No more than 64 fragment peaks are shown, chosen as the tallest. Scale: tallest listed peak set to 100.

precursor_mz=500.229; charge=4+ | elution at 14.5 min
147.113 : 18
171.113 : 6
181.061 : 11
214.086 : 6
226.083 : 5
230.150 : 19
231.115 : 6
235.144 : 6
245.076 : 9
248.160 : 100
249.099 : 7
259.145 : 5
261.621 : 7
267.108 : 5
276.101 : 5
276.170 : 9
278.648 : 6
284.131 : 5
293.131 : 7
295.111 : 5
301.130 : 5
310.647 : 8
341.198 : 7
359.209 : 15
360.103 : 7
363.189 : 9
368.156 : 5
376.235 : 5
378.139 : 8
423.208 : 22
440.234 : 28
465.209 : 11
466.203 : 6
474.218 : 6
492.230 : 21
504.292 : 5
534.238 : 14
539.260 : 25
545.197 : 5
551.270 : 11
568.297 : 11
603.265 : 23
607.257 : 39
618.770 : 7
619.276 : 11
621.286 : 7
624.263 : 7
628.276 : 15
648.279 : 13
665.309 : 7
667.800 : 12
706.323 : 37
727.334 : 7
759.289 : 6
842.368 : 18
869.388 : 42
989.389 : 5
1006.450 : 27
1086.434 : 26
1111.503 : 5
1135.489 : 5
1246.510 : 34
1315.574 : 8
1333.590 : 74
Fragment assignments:
248.160,y2
1333.590,y11
869.388,y7
607.257,y5
706.323,y6
1006.450,y8
423.208,b3
492.230,y4
230.150,y2-H2O
147.113,y1
359.209,b3-CH4SO
628.276,PTEHY internal
534.238,b4-NH3
648.279,b5-NH3
465.209,PTEH internal
551.270,b4
619.276,y10^2 iso1
276.170,b2
363.189,y3
245.076,DE internal
1315.574,y11-H2O
249.099,EH-H2O internal
360.103,DED internal
665.309,b5
618.770,y10^2
474.218,y4-H2O
368.156,TEH internal
295.111,FM[Oxidation] internal
276.101,M[Oxidation]Q internal
267.108,EH internal
1135.489,y9
1111.503,b9-H2O
301.130,HY internal
259.145,b2-NH3
Possible peptides: {"KFM[Oxidation]QNPTEHYVDEDTK": "99%"}
Mods: oxidation on M3; Matched intensity: 65%; Backbone bonds with an ion: 14 of 15; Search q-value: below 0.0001; Protein: ATP-dependent RNA helicase SUB2 (SMACR_05233, A0A8S8ZT97); Organism: Sordaria macrospora

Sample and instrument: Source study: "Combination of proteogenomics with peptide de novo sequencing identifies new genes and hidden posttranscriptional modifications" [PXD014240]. Sample species: Sordaria macrospora. Sample conditions: strain: R19027 (wild type); genotype: wild type; genome: PRJNA391581; material: mycelium; time: 7 days; medium: BMM liquid medium; method: trypsin digestion, pH 8. enzyme=trypsin.